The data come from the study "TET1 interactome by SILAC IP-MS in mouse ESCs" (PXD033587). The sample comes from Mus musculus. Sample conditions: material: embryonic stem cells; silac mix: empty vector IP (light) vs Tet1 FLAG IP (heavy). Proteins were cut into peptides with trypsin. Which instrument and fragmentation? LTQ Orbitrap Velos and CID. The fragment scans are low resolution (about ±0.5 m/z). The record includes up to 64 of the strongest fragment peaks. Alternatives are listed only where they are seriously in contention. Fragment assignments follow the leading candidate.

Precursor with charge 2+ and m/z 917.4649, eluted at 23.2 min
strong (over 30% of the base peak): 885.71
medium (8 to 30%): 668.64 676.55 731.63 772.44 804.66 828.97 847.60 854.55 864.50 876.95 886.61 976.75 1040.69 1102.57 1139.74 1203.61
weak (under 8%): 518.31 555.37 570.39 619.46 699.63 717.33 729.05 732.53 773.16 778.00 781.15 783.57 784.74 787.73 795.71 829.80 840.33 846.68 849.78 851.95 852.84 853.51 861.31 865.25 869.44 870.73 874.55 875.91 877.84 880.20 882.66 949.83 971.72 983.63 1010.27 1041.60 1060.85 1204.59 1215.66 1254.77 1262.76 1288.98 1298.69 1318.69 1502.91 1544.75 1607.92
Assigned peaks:
| m/z | ion |
|---|---|
| 518.31 | y4 |
| 619.46 | y5 +T |
| 847.60 | y7 +DL |
| 983.63 | y8 +K[+8.0142] |
| 1040.69 | y9 +G |
| 1203.61 | y10 +Y |
| 1318.69 | y11 +D |
| 1607.92 | y14 +SSD |
| 804.66 | y14++ |
| 1102.57 | b10 |
| 1215.66 | b11 +L |
| 1298.69 | b12-H2O |
| 1041.60 | y9 isotope |
| 1204.59 | y10 isotope |
Interpretation: ILSSDDYGK[+8.0142]DLTSVM[+15.9949]R[+10.0083]
Match confidence: very strong, 99%
Other possibilities: nothing close
Modifications: a heavy SILAC label on K9, oxidation on M15 and a heavy SILAC label on R16
Explained intensity: 24%
Backbone bonds with an ion: 9 of 15
Organism: Mus musculus
Precursor neutral mass: 1832.915 Da
Residues the ladder does not order: S3-D5, S13-R16